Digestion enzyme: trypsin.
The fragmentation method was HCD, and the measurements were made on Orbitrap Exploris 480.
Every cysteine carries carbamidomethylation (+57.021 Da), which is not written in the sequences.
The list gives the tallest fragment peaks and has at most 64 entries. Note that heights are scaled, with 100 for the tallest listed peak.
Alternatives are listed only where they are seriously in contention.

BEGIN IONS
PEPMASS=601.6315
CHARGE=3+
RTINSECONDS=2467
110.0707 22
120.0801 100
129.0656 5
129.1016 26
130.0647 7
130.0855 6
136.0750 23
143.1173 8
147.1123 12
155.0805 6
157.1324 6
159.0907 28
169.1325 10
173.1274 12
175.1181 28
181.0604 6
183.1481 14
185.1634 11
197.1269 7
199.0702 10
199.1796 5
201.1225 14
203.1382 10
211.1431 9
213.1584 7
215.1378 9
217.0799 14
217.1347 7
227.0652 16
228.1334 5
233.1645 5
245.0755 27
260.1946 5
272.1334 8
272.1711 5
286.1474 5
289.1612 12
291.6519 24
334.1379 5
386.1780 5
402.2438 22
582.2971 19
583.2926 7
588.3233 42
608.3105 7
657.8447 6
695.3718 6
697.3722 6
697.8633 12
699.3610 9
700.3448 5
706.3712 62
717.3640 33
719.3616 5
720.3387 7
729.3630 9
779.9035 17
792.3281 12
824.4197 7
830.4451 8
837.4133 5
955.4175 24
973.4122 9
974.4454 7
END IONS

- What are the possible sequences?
  EDFPVRNDIEWLNR
Certainty: near certain
Lower-ranked matches: -

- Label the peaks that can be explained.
  120.0801 imm. F, 706.3712 y11 2+, 588.3233 y4, 717.3640 y5, 175.1181 y1, 159.0907 imm. W, 245.0755 b2, 955.4175 b8-H2O, 402.2438 y3, 582.2971 internal-PVRND, 779.9035 y12 2+, 227.0652 b2-H2O, 217.0799 a2, 289.1612 y2, 697.8633 y11-NH3 2+, 169.1325 internal-PV-CO, 272.1334 y2-NH3, 830.4451 y6, 197.1269 internal-PV, 608.3105 y9 2+, 697.3722 y11-H2O 2+, 657.8447 y10 2+, 837.4133 y13 2+, 228.1334 internal-LN, 386.1780 internal-RND

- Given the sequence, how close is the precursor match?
  The deviation from the calculated m/z of 601.6322 is -1.2 ppm.